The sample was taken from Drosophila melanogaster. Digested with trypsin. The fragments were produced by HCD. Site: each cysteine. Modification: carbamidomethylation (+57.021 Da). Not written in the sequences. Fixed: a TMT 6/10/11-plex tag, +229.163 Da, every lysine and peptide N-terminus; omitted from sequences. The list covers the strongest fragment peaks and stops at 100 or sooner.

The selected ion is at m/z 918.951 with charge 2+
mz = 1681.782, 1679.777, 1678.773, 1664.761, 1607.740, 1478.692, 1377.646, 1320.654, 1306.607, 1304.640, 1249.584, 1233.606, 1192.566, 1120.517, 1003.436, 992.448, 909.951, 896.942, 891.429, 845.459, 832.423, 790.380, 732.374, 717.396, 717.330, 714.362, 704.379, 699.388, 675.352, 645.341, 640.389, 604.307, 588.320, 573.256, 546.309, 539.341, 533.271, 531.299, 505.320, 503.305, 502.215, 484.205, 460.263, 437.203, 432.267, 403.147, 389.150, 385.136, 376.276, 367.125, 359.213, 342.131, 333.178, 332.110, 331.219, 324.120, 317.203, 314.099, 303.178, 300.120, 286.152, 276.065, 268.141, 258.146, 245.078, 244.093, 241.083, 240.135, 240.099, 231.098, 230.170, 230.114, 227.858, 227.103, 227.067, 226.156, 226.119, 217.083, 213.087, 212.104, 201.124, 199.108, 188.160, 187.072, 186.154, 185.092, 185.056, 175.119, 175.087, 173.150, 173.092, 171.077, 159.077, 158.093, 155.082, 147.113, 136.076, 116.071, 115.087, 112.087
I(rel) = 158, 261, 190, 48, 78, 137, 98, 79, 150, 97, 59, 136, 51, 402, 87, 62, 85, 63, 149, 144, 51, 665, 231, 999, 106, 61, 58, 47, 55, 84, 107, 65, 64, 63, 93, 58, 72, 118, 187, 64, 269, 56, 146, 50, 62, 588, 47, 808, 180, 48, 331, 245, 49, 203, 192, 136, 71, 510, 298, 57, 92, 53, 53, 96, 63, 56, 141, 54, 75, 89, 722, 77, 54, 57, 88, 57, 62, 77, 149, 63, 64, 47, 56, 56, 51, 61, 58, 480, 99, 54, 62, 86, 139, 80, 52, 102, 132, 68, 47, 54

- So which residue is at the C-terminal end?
  It is arginine (R).

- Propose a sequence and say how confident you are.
  ETAGGSLCDLATEQR (prob. 0.99)

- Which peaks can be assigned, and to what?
  y1+ at 175.119, y2+ at 303.178, y4+ at 533.271, y5+ at 604.307, y6+ at 717.396, y7+ at 832.423, y8+ at 992.448, y10+ at 1192.566, y11+ at 1249.584, y12+ at 1306.607, y13+ at 1377.646, y14+ at 1478.692, b1+ at 359.213, b2+ at 460.263, b3+ at 531.299, b4+ at 588.320, b5+ at 645.341, b6+ at 732.374, b7+ at 845.459, b9+ at 1120.517, b10+ at 1233.606, b11+ at 1304.640, y1-NH3+ at 158.093, y2-NH3+ at 286.152, b6-H2O+ at 714.362, a1+ at 331.219, a2+ at 432.267, a3+ at 503.305, a6+ at 704.379, precursor-H2O++ at 909.951, internal TAG-H2O at 212.104, internal TAG at 230.114, internal GSL-H2O at 240.135, internal GSL at 258.146, internal LCD at 389.150, imm(R-NH3) at 112.087, intact tag at 230.170

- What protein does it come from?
  Alanine--tRNA ligase, mitochondrial (AlaRS-m, Q9VRJ1), residues 489 to 503.